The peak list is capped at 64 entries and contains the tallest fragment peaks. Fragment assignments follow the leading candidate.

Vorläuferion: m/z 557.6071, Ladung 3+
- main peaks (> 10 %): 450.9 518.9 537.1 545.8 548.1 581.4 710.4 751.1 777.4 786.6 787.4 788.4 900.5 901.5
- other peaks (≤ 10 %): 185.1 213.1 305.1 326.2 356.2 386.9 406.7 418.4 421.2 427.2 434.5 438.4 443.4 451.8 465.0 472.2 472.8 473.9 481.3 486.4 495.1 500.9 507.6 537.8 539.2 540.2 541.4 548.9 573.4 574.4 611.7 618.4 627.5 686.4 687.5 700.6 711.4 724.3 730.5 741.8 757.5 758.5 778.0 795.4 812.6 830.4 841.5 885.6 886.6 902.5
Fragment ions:
305.1,y3 +SAK
418.4,y4 +L
581.4,y5 +Y
710.4,y6 +E
841.5,y7 +M
421.2,y7^2
751.1,y13^2
786.6,y14^2 +A
830.4,b8
481.3,b9^2 +M
545.8,b10^2 +E
627.5,b11^2 +Y
777.4,y14-H2O^2
711.4,y6 M+1
Proposed sequence: VATSRDEAMEYLSAK - high
Mods: none; Elemental formula: C70H115N19O26S; Precursor mass error: +0.8 ppm; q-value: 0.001; Stretches of unproven order: T3-A8, S13-K15

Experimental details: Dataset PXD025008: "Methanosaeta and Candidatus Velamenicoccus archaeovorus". Conditions of this sample: run type: fraction series; organism: Methanosaeta and Candidatus Velamenicoccus archaeovorus (enrichment culture); material: cells; medium: methanogenic medium with limonene as carbon source; extract: 10 000 S pellet (10kS cells); fraction: gel slice 01. Digestion: trypsin. Fragmentation by CID; spectra measured on LTQ Orbitrap Velos. Fragment tolerance: 0.5 m/z.